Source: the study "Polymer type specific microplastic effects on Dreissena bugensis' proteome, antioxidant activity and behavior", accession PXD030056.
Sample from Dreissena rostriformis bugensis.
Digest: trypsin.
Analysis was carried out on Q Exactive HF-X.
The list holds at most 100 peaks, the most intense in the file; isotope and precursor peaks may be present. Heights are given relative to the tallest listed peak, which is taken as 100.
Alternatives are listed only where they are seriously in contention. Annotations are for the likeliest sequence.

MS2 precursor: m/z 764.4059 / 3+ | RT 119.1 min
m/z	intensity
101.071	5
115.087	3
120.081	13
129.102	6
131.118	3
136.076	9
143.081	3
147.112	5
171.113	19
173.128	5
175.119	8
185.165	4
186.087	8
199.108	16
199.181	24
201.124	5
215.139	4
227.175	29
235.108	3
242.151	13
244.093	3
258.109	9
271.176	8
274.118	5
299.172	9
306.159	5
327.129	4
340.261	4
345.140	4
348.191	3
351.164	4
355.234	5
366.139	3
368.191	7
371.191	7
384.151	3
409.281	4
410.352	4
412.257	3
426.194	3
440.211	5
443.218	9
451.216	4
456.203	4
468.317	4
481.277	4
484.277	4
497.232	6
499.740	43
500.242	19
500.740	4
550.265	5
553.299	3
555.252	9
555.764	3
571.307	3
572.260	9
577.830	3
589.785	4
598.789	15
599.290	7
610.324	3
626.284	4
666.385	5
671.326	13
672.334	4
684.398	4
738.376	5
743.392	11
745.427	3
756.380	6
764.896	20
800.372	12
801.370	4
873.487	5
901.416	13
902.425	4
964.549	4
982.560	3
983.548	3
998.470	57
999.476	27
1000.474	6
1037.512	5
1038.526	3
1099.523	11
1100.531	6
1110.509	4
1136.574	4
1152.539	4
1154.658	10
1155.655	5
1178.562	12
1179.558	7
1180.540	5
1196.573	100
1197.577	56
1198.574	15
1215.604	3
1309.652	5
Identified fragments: 175.119 -> y1 | 306.159 -> y2 | 443.218 -> y3 | 572.260 -> y4 | 671.326 -> y5 | 800.372 -> y6 | 901.416 -> y7 | 451.216 -> y7^2 | 998.470 -> y8 | 499.740 -> y8^2 | 1099.523 -> y9 | 550.265 -> y9^2 | 1196.573 -> y10 | 598.789 -> y10^2 | 1309.652 -> y11 | 227.175 -> b2 | 340.261 -> b3 | 468.317 -> b4 | 684.398 -> b6 | 982.560 -> b10 | 426.194 -> y3-NH3 | 1178.562 -> y10-H2O | 589.785 -> y10-H2O^2 | 666.385 -> b6-H2O | 964.549 -> b10-H2O | 199.181 -> a2 | 171.113 -> internal IG | 173.128 -> internal SI-CO | 186.087 -> internal GGA | 199.108 -> internal PT | 201.124 -> internal SI | 242.151 -> internal LQ | 258.109 -> internal QE | 299.172 -> internal IGGA | 327.129 -> internal QES-H2O | 345.140 -> internal QES | 355.234 -> internal LLQ | 371.191 -> internal LQE | 484.277 -> internal LLQE | 101.071 -> Imm-Q | 500.242 -> y8^2 iso1 | 500.740 -> y8^2 iso2 | 599.290 -> y10^2 iso1 | 672.334 -> y5 iso1 | 801.370 -> y6 iso1 | 902.425 -> y7 iso1 | 999.476 -> y8 iso1 | 1000.474 -> y8 iso2 | 1100.531 -> y9 iso1 | 1179.558 -> y10-H2O iso1 | 1197.577 -> y10 iso1 | 1198.574 -> y10 iso2
Putative IDs:
1. LLLQESIGGAIPTPTEVEHMR (near certain)
PTMs: none | Formula: C100H167N27O32S | Calculated monoisotopic mass: 2290.1991 Da | Precursor mass error: -1.4 ppm | Backbone bonds with an ion: 15 of 20 | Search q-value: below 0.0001 | Protein: cAMP-regulated phosphoprotein 19 (DPMN_109781, A0A9D4KBT2) | Order not shown by the fragments: E5-S6, I7-A10